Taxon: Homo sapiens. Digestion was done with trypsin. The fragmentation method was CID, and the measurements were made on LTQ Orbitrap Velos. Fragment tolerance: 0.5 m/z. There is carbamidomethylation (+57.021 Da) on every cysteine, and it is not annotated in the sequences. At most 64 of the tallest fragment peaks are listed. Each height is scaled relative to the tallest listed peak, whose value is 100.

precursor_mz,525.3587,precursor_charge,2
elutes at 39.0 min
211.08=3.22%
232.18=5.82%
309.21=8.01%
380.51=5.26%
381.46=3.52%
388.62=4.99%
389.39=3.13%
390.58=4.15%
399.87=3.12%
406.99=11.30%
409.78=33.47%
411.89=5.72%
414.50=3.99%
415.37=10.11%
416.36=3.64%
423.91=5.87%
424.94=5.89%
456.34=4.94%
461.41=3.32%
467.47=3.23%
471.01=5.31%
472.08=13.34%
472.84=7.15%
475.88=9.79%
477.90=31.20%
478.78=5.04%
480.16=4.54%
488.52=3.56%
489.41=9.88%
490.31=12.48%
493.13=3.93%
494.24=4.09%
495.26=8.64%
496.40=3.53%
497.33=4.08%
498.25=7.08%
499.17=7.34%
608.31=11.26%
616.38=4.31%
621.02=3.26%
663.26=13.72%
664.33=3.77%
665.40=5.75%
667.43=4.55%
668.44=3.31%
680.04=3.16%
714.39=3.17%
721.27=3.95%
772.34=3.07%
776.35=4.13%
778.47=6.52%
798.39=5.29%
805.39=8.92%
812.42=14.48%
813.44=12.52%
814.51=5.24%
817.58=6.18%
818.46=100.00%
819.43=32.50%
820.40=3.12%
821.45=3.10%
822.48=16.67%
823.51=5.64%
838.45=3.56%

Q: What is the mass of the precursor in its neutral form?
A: It comes to 1048.703 Da, via (m/z − 1.00728) × 2.

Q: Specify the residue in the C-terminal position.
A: It is arginine (R).

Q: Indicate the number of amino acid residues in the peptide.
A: Peptide length = 9 residues.

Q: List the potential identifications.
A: VK(+4)PLLQVSR(+6) 98%

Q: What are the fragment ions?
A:
- 495.26: y4
- 608.31: y5
- 818.46: y7
- 409.78: y7++
- 475.88: y8++
- 232.18: b2
- 665.40: b6-H2O
- 496.40: y4 iso1
- 819.43: y7 iso1

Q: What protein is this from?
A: Myosin-9 (MYH9, P35579), residues 834 to 842.

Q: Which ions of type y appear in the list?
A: y4, y5, y7 and y8.

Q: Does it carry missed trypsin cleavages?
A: None.

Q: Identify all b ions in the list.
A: b2.